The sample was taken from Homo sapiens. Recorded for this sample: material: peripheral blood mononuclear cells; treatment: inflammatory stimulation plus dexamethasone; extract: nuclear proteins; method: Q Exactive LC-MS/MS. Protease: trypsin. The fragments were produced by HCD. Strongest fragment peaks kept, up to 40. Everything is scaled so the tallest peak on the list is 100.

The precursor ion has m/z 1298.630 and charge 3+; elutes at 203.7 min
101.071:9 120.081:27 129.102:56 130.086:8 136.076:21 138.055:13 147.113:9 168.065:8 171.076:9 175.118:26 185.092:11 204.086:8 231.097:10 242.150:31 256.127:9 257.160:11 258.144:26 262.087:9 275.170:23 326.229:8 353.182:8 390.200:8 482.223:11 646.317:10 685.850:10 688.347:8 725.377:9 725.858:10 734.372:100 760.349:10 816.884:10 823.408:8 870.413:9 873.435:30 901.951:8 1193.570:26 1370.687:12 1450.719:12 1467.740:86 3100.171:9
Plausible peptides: {"IKTESEEAC[Carbamidomethyl]TEIQLLTTASSSFPPASELNLQQDQK": "probable"}
Modifications: carbamidomethylation on C9
Formula: C165H269N43O63S
Species: Homo sapiens
Measured neutral mass: 3892.868 Da
Order taken from the database: I1-E6, E7-Q13, L15-F22, P24-L28, N29-L30
Fragment annotation:
101.071 9 imm. Q
120.081 27 imm. F
129.102 56 y1-H2O
130.086 8 y1-NH3
136.076 21 unassigned
138.055 13 unassigned
147.113 9 y1
168.065 8 unassigned
171.076 9 unassigned
175.118 26 unassigned
185.092 11 unassigned
204.086 8 unassigned
231.097 10 int TE
242.150 31 int IQ
256.127 9 int PAS
257.160 11 y2-H2O
258.144 26 y2-NH3
262.087 9 int C[Carbamidomethyl]T
275.170 23 y2
326.229 8 unassigned
353.182 8 int PPAS
390.200 8 y3
482.223 11 int PPASE
646.317 10 y5
685.850 10 y12++
688.347 8 b6
725.377 9 y13-H2O++
725.858 10 y13-NH3++
734.372 100 y13++
760.349 10 b13++
816.884 10 b14++
823.408 8 unassigned
870.413 9 b8-H2O
873.435 30 y7
901.951 8 unassigned
1193.570 26 unassigned
1370.687 12 y12
1450.719 12 y13-NH3
1467.740 86 y13
3100.171 9 unassigned